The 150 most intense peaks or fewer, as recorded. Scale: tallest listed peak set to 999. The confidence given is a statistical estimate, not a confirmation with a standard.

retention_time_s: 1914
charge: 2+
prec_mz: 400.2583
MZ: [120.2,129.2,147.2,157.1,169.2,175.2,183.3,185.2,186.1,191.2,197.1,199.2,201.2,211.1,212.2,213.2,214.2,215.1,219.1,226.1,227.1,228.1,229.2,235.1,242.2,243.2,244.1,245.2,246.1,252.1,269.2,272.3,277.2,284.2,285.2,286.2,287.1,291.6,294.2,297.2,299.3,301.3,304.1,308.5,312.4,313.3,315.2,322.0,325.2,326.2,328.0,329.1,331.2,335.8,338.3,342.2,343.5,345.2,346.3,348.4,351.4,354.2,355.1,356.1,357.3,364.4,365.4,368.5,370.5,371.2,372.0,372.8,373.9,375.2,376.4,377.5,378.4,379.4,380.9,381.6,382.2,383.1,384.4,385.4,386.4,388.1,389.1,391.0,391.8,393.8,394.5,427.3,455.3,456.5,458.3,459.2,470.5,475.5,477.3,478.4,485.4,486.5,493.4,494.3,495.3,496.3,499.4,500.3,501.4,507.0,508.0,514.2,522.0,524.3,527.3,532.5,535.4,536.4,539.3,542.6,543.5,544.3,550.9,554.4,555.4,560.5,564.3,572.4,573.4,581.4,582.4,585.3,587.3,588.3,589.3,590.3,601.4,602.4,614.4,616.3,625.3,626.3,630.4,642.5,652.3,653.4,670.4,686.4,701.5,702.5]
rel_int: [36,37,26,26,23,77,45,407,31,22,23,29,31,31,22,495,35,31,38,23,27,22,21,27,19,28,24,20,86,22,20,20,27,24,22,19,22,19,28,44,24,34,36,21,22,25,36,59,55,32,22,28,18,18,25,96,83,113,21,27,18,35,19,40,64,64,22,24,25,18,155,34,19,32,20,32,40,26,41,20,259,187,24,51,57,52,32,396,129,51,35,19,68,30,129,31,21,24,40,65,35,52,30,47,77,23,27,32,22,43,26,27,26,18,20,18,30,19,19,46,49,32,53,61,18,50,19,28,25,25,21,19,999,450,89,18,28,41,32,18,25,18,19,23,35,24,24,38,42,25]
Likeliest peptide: LVELVAR (confidence 98%)
Modified residues: none; Calculated monoisotopic mass: 798.4963 Da; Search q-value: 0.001; Neutral mass: 798.502 Da; Termini: one end was not made by the enzyme
Annotated peaks: {"175.2": "y1", "185.2": "a2", "213.2": "b2", "246.1": "y2", "342.2": "b3", "345.2": "y3", "391.0": "parent-H2O^2+", "455.3": "b4", "458.3": "y4", "459.2": "y4 M+1", "554.4": "b5", "555.4": "b5 M+1", "587.3": "y5", "588.3": "y5 M+1", "686.4": "y6"}

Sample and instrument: The sample: run type: standard; material: synthetic tryptic peptide pool. Measured on Orbitrap Fusion ETD (CID). The fragment scans are low resolution (about ±0.5 m/z). The sample consists of synthetic peptides.